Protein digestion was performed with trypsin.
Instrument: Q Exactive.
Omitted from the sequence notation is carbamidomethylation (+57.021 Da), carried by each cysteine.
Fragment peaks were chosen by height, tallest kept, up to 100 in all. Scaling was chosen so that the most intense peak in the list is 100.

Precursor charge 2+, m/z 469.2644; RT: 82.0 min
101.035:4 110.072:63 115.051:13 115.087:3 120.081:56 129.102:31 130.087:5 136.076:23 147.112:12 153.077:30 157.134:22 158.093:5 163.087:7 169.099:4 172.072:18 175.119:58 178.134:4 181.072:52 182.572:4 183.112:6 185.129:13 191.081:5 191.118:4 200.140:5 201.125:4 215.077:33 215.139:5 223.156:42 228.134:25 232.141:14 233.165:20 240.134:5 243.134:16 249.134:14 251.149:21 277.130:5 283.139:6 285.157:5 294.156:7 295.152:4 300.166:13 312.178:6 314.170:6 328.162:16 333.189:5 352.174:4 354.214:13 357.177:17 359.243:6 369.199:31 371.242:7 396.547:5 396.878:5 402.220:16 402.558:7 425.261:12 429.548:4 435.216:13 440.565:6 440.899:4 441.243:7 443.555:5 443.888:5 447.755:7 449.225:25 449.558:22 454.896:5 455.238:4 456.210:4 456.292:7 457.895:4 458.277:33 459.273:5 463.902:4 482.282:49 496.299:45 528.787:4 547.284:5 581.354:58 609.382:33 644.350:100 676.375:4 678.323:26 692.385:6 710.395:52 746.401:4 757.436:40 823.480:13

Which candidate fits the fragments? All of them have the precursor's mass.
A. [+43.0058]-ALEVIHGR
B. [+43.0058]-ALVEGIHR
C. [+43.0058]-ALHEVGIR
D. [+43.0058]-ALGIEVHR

It's A: [+43.0058]-ALEVIHGR. The matched b and y ions number 10 for A, 8 for B, 5 for C and 7 for D.

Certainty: 85%
Assignments: 110.072 immonium H; 115.051 b1; 158.093 y1-NH3; 175.119 y1; 200.140 a2; 228.134 b2; 232.141 y2; 352.174 y3-NH3; 357.177 b3; 369.199 y3; 482.282 y4; 581.354 y5; 692.385 y6-H2O; 710.395 y6; 823.480 y7